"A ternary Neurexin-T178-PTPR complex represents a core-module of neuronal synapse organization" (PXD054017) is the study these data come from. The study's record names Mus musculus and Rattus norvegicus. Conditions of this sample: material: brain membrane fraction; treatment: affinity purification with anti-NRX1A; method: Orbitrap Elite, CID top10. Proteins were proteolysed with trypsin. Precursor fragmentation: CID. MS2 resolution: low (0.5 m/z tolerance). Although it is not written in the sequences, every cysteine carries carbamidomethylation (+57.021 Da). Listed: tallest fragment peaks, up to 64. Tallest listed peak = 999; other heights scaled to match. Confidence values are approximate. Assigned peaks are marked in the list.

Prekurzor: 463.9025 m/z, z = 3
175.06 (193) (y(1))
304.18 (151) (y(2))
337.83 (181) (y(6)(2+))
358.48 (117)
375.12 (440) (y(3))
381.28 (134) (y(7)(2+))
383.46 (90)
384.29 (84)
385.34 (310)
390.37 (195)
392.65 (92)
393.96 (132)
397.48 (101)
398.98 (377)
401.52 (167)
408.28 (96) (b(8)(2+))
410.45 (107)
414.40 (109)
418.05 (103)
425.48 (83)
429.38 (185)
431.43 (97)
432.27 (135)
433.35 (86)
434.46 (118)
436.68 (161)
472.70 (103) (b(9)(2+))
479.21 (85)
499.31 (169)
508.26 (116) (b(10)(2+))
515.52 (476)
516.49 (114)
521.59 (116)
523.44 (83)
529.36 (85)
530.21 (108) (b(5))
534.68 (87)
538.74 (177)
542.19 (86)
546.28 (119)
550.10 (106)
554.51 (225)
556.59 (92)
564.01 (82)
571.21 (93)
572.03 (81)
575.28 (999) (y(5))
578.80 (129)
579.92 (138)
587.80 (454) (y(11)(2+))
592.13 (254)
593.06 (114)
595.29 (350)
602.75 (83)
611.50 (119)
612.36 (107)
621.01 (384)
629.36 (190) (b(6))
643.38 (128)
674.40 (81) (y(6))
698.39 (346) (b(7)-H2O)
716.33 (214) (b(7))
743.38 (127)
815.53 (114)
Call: NTDKAVSVEAAER (99%)
Formula: C56H96N18O23
Monoisotopic mass: 1388.6896 Da
Precursor mass error: -2.8 ppm
Explained intensity: 35%
Protein match: SRC kinase signaling inhibitor 1 (Srcin1, Q9QWI6)
Position in protein: 968-980
Protein's organism: Mus musculus